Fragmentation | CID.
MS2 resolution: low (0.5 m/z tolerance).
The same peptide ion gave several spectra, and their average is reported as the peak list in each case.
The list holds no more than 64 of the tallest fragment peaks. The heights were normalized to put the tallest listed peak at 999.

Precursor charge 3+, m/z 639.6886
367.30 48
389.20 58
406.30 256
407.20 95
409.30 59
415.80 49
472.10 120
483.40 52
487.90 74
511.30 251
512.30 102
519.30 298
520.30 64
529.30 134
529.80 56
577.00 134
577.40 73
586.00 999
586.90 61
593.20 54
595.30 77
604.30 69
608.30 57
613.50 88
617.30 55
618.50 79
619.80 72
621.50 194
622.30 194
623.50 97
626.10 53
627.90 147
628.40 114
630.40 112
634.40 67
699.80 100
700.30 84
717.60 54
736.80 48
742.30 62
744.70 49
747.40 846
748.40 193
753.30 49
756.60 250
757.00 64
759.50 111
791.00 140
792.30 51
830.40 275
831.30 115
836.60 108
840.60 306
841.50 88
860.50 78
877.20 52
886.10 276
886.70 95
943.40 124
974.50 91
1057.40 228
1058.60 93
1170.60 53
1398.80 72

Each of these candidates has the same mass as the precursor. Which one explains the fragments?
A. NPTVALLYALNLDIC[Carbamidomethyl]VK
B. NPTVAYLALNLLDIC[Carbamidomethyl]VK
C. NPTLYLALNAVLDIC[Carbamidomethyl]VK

Option B: NPTVAYLALNLLDIC[Carbamidomethyl]VK.

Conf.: 0.99
Peak labels: b11++ 586.00; y6+ 747.40; y4+ 519.30; b16++ 886.10; b8+ 830.40; y3+ 406.30; b14++ 756.60; b10+ 1057.40; y6+ iso1 748.40; b10++ 529.30; b11-H2O++ 577.00; b9+ 943.40; b9++ 472.10; b8+ iso1 831.30; b6-H2O+ 628.40; b7+ 759.50; b15++ 836.60; b13++ 699.80; y3+ iso1 407.20; b10+ iso1 1058.60; y8+ 974.50; y7+ 860.50; y8++ 487.90; b13+ 1398.80; y5+ 634.40; b7-NH3+ 742.30; y3-NH3+ 389.20; y5-NH3+ 617.30; b11+ 1170.60; b16-H2O++ 877.20; b5+ 483.40; b8++ 415.80; y13++ 753.30